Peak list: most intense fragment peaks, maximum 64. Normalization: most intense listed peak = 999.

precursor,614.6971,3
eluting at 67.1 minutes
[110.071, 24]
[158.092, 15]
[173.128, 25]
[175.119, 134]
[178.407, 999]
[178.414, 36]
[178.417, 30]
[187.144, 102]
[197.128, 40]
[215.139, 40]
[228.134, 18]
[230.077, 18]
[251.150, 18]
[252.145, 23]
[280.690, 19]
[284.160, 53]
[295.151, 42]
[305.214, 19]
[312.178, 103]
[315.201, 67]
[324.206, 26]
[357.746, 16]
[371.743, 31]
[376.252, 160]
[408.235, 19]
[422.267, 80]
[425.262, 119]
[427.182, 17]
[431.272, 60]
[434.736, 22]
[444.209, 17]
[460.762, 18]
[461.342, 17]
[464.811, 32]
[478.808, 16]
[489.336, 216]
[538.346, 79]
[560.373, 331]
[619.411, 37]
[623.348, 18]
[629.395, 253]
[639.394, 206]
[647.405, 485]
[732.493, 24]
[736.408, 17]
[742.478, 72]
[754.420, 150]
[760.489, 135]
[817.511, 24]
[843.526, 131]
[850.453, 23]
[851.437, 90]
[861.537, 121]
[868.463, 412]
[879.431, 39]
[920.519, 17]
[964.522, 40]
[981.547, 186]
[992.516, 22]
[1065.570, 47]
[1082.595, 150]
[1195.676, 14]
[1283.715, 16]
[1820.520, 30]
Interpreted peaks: 175.119 [y1] | 312.178 [y2] | 425.262 [y3] | 538.346 [y4] | 639.394 [y5] | 754.420 [y6] | 868.463 [y7] | 434.736 [y7^2+] | 981.547 [y8] | 1082.595 [y9] | 1195.676 [y10] | 376.252 [b1] | 489.336 [b2] | 560.373 [b3] | 647.405 [b4] | 760.489 [b5] | 861.537 [b6] | 158.092 [y1-NH3] | 295.151 [y2-NH3] | 408.235 [y3-NH3] | 736.408 [y6-H2O] | 850.453 [y7-H2O] | 851.437 [y7-NH3] | 964.522 [y8-NH3] | 1065.570 [y9-NH3] | 629.395 [b4-H2O] | 742.478 [b5-H2O] | 843.526 [b6-H2O] | 461.342 [a2] | 619.411 [a4] | 732.493 [a5] | 187.144 [int. LT-CO] | 197.128 [int. LT-H2O] | 215.139 [int. LT] | 228.134 [int. LN] | 230.077 [int. ND] | 251.150 [int. LH] | 444.209 [int. TLND] | 110.071 [imm H] | 305.214 [intact tag]
Top candidate: [TMTpro]-AIASLTLNDTLLHR (confidence 0.99)
PTMs: a TMTpro tag on the N-terminus | Molecular formula: C75[13C]7H141N21[15N]2O24 | Share of listed intensity explained: 71% | Cleavages seen: 13 of 13 | Order not shown by the fragments: none

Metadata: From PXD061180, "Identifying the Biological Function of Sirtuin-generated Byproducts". Origin (species): Homo sapiens. HCT116 NP-40 lysates treated 30 min with 1 mM metabolite or water, heated 48-58 °C, soluble fraction pooled, SP3 trypsin/LysC digestion, TMTpro labelling, basic RP fractionation (12 fractions), nanoLC-MS/MS on Orbitrap Fusion Lumos, HCD MS2. Sample conditions: strain: HCT116; material: cell lysate; extract: soluble fraction after 48-58 °C heat gradient; multiplexed treatments: water control, O-acetyl-ADP-ribose, ADP-ribose, nicotinamide, NAD, AMP (1 mM each). Enzyme: trypsin. The spectra come from Orbitrap Fusion Lumos, and fragmentation was by HCD.